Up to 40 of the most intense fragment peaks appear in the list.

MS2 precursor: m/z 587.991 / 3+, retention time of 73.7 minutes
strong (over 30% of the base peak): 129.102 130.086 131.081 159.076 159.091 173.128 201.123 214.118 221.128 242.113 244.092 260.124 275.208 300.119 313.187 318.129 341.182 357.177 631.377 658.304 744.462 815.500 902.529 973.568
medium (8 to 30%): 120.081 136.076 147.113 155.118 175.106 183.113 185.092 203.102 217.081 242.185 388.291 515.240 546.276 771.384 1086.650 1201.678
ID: TGTVTTDIASAINELKK
Certainty: 99%
Next best: none
Mods: none; Chemical formula: C75H132N20O28; Theoretical neutral mass: 1760.9520 Da; Source protein: Large ribosomal subunit protein uL1 (rplA, Q73JJ4); Protein positions: 138-154; Neutral mass: 1760.951 Da; Residues the ladder does not order: T1-G2, V4-T6, N13-E14
Ions assigned: 129.102 y1-H2O | 130.086 y1-NH3 | 131.081 a2 | 147.113 y1 | 159.076 b2 | 173.128 TV-CO internal | 175.106 TT-CO internal | 183.113 TV-H2O internal | 185.092 TT-H2O internal | 201.123 TV internal | 203.102 TT internal | 217.081 TD internal | 242.113 b3-H2O | 242.185 LK internal | 244.092 NE internal | 260.124 b3 | 275.208 y2 | 300.119 TTD-H2O internal | 318.129 TTD internal | 341.182 b4-H2O | 357.177 INE internal | 388.291 y3 | 631.377 y5 | 658.304 b7-H2O | 744.462 y6 | 771.384 b8-H2O | 815.500 y7 | 902.529 y8 | 973.568 y9 | 1086.650 y10 | 1201.678 y11

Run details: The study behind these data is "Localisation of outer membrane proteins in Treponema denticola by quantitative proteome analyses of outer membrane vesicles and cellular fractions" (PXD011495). This sample is of Treponema denticola ATCC 35405 origin. Sample details: strain: ATCC 35405. Protease: trypsin. MS instrument: Q Exactive.